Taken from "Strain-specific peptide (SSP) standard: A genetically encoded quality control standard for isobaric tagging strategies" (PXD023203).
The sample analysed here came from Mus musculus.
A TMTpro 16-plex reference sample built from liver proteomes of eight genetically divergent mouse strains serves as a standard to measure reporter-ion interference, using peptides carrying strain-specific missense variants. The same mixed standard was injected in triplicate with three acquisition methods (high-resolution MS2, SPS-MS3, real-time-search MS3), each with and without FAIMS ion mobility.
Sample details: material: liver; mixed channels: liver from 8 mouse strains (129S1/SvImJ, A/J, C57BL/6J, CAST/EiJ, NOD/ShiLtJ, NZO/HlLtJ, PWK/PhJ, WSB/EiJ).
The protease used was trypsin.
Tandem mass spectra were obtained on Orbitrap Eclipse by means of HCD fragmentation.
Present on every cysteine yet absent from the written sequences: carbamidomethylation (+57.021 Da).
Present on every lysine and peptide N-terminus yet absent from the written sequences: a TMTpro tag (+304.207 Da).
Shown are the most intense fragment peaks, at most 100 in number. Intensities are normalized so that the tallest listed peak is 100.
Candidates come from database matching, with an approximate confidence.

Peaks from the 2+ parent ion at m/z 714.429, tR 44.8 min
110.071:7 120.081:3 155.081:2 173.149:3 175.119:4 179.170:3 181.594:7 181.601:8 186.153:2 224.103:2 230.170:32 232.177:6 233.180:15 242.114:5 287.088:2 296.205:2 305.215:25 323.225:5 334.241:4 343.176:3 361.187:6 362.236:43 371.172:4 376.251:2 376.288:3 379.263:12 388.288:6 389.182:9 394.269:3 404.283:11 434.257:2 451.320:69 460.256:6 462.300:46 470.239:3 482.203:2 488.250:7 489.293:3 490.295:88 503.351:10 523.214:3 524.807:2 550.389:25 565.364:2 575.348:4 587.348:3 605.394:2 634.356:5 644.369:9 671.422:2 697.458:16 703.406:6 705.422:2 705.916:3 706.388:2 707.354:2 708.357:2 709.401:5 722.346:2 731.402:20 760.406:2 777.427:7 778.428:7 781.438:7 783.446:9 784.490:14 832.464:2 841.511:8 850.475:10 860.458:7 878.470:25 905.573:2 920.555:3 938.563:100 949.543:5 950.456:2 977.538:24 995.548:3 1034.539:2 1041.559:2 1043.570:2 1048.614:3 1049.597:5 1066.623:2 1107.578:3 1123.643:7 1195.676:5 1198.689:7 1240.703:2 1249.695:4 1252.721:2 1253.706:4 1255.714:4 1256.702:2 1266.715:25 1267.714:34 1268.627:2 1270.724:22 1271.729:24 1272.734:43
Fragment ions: y1 = 451.320, y2 = 550.389, y3 = 697.458, y4 = 784.490, y5 = 841.511, y6 = 938.563, y7 = 1066.623, b1 = 362.236, b2 = 490.295, b3 = 587.348, b4 = 644.369, b5 = 731.402, b6 = 878.470, b7 = 977.538, y6-H2O = 920.555, y7-H2O = 1048.614, y7-NH3 = 1049.597, y7-H2O++ = 524.807, b6-H2O = 860.458, a1 = 334.241, a2 = 462.300, a5 = 703.406, a6 = 850.475, a7 = 949.543, precursor-H2O++ = 705.422, precursor-NH3++ = 705.916, int. PG = 155.081, int. PGS-H2O = 224.103, int. PGS = 242.114, int. PGSF = 389.182, int. PGSFV = 488.250, imm F = 120.081, whole tag = 305.215
Peptide candidates:
* GQPGSFVK (confident)
Elemental formula: C53[13C]14H108N12[15N]4O17 | Intensity explained: 58% | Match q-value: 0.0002 | From protein: Na(+)/H(+) exchange regulatory cofactor NHE-RF3 (Pdzk1, Q9JIL4) | Protein's organism: Mus musculus | Measured neutral mass: 1426.843 Da | Order taken from the database: none